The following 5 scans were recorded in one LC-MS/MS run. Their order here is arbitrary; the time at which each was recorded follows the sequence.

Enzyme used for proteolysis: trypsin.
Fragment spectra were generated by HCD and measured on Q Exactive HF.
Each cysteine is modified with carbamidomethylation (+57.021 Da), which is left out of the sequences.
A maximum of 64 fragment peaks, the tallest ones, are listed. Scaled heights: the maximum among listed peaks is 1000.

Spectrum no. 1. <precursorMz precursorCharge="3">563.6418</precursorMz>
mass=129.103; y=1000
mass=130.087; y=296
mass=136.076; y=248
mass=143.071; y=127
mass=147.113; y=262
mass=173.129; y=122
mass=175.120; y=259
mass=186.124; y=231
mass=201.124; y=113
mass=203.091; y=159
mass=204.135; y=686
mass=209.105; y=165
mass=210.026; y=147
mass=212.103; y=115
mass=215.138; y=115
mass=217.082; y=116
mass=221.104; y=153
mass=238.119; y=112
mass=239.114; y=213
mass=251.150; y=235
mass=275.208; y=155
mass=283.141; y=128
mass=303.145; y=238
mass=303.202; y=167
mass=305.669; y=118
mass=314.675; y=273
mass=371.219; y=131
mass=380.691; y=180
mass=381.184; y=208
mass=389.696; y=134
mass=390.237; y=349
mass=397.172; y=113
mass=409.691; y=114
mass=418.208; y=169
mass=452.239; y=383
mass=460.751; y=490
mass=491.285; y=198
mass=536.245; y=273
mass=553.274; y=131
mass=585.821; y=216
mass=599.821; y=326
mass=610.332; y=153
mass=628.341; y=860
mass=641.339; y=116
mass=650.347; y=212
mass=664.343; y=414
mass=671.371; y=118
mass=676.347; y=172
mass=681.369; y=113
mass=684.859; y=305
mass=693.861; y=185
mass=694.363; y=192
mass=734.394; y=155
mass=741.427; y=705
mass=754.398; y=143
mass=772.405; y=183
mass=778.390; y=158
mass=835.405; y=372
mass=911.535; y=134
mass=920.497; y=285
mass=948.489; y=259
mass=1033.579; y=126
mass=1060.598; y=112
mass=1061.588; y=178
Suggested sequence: YRTDKNGIIHTSVGK (high)
Assigned peaks:
129.103 → y1-H2O+
628.341 → y6+
741.427 → y7+
204.135 → y2+
664.343 → b5+
835.405 → b7+
390.237 → y4+
599.821 → b10++
684.859 → b12-H2O++
130.087 → y1-NH3+
920.497 → a8+
314.675 → y6++
536.245 → b4+
147.113 → y1+
948.489 → b8+
136.076 → imm(Y)
303.145 → b2-NH3+
251.150 → int IH
186.124 → y2-H2O+
239.114 → int HT
650.347 → b11++
381.184 → b6-NH3++
491.285 → y5+
694.363 → b12++ isotope
693.861 → b12++
380.691 → b6-H2O++
1061.588 → b9+
418.208 → b7++
303.202 → y3+
778.390 → b6+
734.394 → b13-H2O++
610.332 → y6-H2O+
221.104 → int HT-H2O
911.535 → y9+
389.696 → b6++
371.219 → y7++
1033.579 → a9+
305.669 → y6-H2O++
641.339 → b11-H2O++
217.082 → int TD
409.691 → b7-NH3++
RT (min): 20.8

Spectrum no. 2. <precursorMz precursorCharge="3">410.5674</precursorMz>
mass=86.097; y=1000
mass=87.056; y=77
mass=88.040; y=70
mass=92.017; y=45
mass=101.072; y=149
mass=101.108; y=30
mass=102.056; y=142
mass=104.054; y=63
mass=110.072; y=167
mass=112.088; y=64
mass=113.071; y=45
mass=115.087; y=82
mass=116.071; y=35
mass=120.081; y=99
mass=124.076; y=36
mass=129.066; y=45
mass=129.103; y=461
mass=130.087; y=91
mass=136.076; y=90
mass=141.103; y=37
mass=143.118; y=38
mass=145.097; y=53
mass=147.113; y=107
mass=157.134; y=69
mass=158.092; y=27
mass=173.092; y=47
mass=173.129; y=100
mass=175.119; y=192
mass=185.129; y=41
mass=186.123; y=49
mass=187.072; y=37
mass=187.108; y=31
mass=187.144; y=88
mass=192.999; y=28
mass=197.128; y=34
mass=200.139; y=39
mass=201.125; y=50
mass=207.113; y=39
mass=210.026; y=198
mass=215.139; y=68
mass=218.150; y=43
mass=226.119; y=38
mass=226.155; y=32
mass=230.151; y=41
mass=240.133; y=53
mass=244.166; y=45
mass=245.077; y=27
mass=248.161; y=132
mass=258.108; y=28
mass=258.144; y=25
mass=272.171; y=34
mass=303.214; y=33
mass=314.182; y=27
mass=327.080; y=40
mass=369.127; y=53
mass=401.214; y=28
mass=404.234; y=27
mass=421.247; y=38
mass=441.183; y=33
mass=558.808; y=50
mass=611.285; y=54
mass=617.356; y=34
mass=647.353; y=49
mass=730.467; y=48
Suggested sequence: LAADEGKLERK (high)
Assigned peaks:
86.097 → imm(L/I)
129.103 → y1-H2O+
102.056 → imm(E)
147.113 → y1+
130.087 → y1-NH3+
88.040 → imm(D)
157.134 → a2+
112.088 → imm(R-NH3)
558.808 → y10++
185.129 → b2+
421.247 → y7-H2O++
303.214 → y2+
101.108 → imm(K)
258.108 → int AAD
RT (min): 16.0

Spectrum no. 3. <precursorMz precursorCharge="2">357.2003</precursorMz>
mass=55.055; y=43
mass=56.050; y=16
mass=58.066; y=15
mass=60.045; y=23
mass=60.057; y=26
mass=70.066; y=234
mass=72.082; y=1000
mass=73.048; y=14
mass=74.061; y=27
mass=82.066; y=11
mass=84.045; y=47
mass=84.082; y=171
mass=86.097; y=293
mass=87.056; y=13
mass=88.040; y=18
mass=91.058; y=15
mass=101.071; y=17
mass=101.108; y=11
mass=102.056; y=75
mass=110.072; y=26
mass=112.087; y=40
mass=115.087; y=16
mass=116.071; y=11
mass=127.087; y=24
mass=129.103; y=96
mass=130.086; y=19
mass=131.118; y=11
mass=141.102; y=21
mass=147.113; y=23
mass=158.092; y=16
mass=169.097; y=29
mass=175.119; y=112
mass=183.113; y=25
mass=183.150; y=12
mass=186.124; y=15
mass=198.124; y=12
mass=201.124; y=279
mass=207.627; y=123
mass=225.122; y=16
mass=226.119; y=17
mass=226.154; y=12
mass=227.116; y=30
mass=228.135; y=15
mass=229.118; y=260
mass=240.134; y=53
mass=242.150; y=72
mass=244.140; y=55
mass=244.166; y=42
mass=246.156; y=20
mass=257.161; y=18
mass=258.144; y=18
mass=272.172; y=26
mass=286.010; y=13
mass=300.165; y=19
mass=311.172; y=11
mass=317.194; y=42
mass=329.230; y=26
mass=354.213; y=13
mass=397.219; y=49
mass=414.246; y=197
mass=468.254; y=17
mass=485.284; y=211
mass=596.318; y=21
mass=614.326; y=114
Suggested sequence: VEAPAAR (high)
Assigned peaks:
72.082 → imm(V)
201.124 → a2+
229.118 → b2+
70.066 → imm(P)
485.284 → y5+
414.246 → y4+
207.627 → y4++
614.326 → y6+
175.119 → y1+
102.056 → imm(E)
240.134 → int APA
397.219 → y4-NH3+
84.045 → imm(E-H2O)
317.194 → y3+
112.087 → imm(R-NH3)
169.097 → int AP
141.102 → int AP-CO
596.318 → y6-H2O+
246.156 → y2+
300.165 → y3-NH3+
158.092 → y1-NH3+
311.172 → int APAA
RT (min): 13.3

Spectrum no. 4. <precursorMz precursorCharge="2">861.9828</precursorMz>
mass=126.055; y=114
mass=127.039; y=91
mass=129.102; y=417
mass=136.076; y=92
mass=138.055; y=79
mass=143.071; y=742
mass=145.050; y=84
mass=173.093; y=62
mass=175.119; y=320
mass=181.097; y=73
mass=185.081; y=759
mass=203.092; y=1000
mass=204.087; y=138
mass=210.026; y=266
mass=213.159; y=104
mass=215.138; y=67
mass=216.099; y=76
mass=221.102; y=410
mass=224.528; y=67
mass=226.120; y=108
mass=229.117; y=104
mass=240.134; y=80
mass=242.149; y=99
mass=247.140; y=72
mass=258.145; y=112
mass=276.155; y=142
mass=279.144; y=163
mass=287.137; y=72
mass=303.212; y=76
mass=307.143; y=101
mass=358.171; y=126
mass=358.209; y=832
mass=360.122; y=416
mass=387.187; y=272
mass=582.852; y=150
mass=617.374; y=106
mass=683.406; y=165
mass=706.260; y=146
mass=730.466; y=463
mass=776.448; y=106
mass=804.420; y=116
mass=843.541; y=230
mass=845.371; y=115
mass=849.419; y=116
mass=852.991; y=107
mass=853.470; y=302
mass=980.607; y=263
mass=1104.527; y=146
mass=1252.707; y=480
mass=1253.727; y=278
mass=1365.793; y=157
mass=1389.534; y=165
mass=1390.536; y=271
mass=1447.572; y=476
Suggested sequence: ATGQLGQSHLLSQVKR (high)
Assigned peaks:
1252.707 → y11+
730.466 → y6+
175.119 → y1+
853.470 → precursor-NH3++
980.607 → y8+
843.541 → y7+
683.406 → y12++
1365.793 → y12+
358.171 → b4+
852.991 → precursor-H2O++
617.374 → y5+
303.212 → y2+
287.137 → int TGQ
173.093 → b2+
RT (min): 31.3

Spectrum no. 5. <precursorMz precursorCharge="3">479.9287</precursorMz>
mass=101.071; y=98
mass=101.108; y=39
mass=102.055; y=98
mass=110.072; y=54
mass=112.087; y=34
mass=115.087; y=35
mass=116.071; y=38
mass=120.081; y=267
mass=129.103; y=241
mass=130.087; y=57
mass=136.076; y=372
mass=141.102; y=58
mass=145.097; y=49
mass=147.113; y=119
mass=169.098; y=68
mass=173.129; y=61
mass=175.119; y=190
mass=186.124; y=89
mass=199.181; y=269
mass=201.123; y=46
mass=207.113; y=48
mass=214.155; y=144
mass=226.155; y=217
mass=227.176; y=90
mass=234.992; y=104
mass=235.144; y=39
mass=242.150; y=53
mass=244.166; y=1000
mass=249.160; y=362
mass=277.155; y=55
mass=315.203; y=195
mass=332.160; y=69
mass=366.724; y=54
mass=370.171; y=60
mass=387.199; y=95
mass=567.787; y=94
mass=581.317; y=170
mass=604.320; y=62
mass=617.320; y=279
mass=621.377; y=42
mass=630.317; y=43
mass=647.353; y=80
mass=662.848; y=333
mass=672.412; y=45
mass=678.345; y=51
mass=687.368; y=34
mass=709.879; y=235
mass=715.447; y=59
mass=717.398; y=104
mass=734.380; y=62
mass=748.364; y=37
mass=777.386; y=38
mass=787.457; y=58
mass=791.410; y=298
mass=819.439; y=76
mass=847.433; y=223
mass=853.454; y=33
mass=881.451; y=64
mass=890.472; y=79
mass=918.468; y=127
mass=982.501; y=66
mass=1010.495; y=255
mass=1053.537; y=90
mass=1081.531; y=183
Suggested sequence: IYVRDLSFEAPK (high)
Assigned peaks:
244.166 → y2+
136.076 → imm(Y)
249.160 → a2+
662.848 → y11++
120.081 → imm(F)
129.103 → y1-H2O+
226.155 → y2-H2O+
315.203 → y3+
581.317 → y10++
147.113 → y1+
102.055 → imm(E)
647.353 → b5+
130.087 → y1-NH3+
277.155 → b2+
678.345 → y6+
101.108 → imm(K)
112.087 → imm(R-NH3)
RT (min): 46.1